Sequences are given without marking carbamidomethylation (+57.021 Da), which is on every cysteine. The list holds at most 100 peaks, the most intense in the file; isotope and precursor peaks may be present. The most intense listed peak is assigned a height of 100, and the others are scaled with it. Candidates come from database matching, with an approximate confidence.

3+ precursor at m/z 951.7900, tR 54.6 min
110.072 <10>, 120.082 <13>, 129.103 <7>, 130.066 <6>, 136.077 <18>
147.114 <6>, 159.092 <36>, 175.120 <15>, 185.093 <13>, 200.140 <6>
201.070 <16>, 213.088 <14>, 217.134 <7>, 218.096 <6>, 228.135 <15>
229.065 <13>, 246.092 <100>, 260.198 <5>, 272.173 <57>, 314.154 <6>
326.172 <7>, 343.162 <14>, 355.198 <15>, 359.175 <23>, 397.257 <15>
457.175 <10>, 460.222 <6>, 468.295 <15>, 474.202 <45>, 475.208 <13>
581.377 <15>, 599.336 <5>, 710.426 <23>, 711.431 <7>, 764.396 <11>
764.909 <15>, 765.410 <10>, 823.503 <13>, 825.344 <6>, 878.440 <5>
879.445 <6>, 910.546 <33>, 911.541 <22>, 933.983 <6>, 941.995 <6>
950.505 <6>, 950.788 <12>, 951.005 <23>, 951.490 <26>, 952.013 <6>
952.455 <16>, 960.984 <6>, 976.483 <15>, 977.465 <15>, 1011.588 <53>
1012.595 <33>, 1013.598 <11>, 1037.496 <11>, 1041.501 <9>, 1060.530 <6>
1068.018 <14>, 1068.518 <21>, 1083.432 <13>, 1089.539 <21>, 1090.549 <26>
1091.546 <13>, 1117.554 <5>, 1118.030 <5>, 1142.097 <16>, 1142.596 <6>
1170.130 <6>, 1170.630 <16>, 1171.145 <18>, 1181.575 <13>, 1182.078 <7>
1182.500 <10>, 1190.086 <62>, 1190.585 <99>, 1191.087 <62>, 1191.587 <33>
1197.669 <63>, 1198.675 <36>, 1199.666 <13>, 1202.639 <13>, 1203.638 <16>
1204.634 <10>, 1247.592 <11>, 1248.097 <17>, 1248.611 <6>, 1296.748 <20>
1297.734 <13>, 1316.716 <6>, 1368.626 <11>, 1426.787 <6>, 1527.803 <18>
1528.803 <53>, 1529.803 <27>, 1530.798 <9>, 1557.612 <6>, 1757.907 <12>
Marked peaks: 147.114 -> y1 +K, 260.198 -> y2 +L, 397.257 -> y3 +H, 468.295 -> y4 +A, 581.377 -> y5 +L, 710.426 -> y6 +E, 823.503 -> y7 +L, 910.546 -> y8 +S, 1011.588 -> y9 +T, 1197.669 -> y10 +W, 599.336 -> y10^2, 1296.748 -> y11 +V, 1068.018 -> y18^2, 1190.086 -> y20^2 +PF, 1247.592 -> y21^2 +D, 246.092 -> b2 +MN, 359.175 -> b3 +L, 474.202 -> b4 +D, 129.103 -> y1-H2O, 1181.575 -> y20-NH3^2, 229.065 -> b2-NH3, 457.175 -> b4-NH3, 218.096 -> a2, 185.093 -> int(DP-CO), 200.140 -> int(NL-CO), 213.088 -> int(DP), 228.135 -> int(NL), 326.172 -> int(LDP), 343.162 -> int(NLD), 460.222 -> int(PFSQ), 110.072 -> H immonium, 120.082 -> F immonium, 136.077 -> Y immonium, 159.092 -> W immonium, 475.208 -> b4 isotope, 711.431 -> y6 isotope, 911.541 -> y8 isotope, 1012.595 -> y9 isotope, 1013.598 -> y9 2nd isotope, 1068.518 -> y18^2 isotope, 1182.078 -> y20-NH3^2 isotope, 1190.585 -> y20^2 isotope, 1191.087 -> y20^2 2nd isotope, 1191.587 -> y20^2 3rd isotope, 1198.675 -> y10 isotope, 1248.097 -> y21^2 isotope
Top candidate: MNLDPFSQYSDEEVWTSLELAHLK picked at isotope +1
Estimated probability: 0.90
Formula: C128H190N30O42S | Cleavages seen: 15 of 23 | Source protein: Multidrug resistance-associated protein 1 (ABCC1, P33527) | Residues: 1386-1409 | Order not fixed by the main ion series: M1-N2, P5-F6, S7-E13

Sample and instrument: The sample material stems from Homo sapiens. Digestion of the proteins employed trypsin. Peptide fragmentation: HCD.